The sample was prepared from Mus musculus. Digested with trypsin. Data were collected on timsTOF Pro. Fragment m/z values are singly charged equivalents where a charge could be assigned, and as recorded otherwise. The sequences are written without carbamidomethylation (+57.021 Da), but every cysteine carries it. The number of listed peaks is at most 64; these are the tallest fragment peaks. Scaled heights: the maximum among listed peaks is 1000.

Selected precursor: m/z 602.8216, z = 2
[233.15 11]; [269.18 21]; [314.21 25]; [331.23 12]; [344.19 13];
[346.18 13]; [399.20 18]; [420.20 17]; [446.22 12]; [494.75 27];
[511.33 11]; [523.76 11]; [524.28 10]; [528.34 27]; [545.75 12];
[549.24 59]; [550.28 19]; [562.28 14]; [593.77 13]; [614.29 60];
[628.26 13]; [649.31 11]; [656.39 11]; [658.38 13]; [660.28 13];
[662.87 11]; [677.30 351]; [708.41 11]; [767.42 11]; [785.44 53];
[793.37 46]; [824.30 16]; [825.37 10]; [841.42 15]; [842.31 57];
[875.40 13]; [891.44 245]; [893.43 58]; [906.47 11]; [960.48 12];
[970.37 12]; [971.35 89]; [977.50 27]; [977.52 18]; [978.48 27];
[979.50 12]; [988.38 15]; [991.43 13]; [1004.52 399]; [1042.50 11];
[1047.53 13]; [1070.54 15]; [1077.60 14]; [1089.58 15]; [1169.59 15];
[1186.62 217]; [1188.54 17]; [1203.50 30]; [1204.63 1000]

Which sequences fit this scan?
TVLK[hydroxyisobutyryl]QEMNR
Confidence in the match: fairly confident

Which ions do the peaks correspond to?
420.20 (y3), 549.24 (y4), 677.30 (y5), 891.44 (y6), 446.22 (y6 2+), 1004.52 (y7), 314.21 (b3), 528.34 (b4), 656.39 (b5), 785.44 (b6), 660.28 (y5-NH3), 767.42 (b6-H2O), 1204.63 (parent)

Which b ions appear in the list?
b3, b4, b5 and b6.

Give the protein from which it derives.
N-alpha-acetyltransferase 15, NatA auxiliary subunit (Naa15, Q80UM3), residues 731 to 739.

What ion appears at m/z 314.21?
The ion b3 gives the peak at m/z 314.21; it corresponds to the first 3 residues (TVL), charge 1+.

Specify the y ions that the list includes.
y3, y4, y5, y6 and y7.